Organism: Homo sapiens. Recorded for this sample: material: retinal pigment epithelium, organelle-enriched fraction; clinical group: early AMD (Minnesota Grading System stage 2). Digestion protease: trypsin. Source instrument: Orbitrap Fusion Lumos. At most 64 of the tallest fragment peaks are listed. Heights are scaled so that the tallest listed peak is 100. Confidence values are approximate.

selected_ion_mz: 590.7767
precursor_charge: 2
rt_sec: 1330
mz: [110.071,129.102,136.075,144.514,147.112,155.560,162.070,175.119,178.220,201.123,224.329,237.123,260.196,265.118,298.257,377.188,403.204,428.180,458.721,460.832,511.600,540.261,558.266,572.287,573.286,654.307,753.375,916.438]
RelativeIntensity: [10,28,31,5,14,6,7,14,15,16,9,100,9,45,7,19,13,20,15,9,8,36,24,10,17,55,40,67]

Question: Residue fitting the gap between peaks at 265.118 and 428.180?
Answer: A residue mass of 163.063, that of tyrosine (Y), matches the observed gap of 163.062.

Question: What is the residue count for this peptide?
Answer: Peptide length = 9 residues.

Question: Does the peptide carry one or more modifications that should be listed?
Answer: No modification to report.

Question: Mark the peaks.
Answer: y1 +R = 175.119 | y3 +NN = 403.204 | y4 +H = 540.261 | y5 +N = 654.307 | y6 +V = 753.375 | y6^2+ = 377.188 | y7 +Y = 916.438 | y7^2+ = 458.721 | b2 +TY = 265.118 | b3 +Y = 428.180 | a2 = 237.123 | Imm-H = 110.071 | Imm-Y = 136.075

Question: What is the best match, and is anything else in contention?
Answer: TYYVNHNNR [99%]

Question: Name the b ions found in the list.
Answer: b2 and b3.

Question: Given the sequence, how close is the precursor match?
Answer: The m/z calculates to 590.7783, so the error is -2.8 ppm.